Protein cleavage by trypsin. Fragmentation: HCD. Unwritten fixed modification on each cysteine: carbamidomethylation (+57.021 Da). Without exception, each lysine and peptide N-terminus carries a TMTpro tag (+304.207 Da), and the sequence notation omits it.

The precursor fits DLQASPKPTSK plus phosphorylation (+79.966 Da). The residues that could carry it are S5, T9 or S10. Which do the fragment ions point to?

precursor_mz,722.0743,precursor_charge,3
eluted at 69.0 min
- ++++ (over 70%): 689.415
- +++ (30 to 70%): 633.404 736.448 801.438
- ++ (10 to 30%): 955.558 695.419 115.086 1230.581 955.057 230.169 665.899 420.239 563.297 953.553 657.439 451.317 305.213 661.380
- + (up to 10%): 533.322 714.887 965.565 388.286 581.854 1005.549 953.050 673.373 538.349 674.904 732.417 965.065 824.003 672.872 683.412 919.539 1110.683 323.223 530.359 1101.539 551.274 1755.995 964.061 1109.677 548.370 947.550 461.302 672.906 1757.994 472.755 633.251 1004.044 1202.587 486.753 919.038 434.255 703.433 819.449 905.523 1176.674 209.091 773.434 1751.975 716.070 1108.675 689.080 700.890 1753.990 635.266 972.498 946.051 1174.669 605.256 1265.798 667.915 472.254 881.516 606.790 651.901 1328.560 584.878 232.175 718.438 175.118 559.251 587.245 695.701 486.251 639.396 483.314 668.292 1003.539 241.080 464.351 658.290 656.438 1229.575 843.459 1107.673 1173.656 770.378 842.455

S5 bears the modification, and the peptide is DLQAS[+79.9663]PKPTSK. For y6^2+ at 633.404, b7^2+ at 714.887 and y4 at 736.448, S5 gives a match and placement on T9 gives none. Checked against y6^2+ at 633.404, b7^2+ at 714.887 and y4 at 736.448: S5 fits, no fit for S10.

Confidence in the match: confident
Annotation: {"689.415": "precursor-98^3+", "633.404": "y6^2+", "736.448": "y4", "801.438": "b5-98", "665.899": "b7-98^2+", "420.239": "b1", "451.317": "y1", "305.213": "tag ion", "661.380": "b3", "533.322": "b2", "714.887": "b7^2+", "538.349": "y2", "732.417": "b4", "824.003": "y10-98^2+", "530.359": "internal PK", "703.433": "y8-98^2+", "716.070": "precursor-18^3+", "1265.798": "y6", "667.915": "y7-98^2+", "584.878": "y5^2+", "718.438": "y4-18", "639.396": "y3"}